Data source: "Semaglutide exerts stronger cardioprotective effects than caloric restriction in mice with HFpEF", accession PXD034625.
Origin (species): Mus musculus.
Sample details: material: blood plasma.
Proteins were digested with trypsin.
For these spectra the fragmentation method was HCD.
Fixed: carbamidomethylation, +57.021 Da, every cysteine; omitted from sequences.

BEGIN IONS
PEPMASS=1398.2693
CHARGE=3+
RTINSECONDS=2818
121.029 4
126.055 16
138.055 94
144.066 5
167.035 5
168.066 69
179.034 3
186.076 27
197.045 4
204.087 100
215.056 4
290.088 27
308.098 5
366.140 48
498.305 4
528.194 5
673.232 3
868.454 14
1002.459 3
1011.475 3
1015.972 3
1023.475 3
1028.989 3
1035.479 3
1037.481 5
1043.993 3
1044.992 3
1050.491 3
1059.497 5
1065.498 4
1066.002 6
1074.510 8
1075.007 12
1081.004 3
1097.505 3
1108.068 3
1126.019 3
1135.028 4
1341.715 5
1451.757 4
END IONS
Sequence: unassigned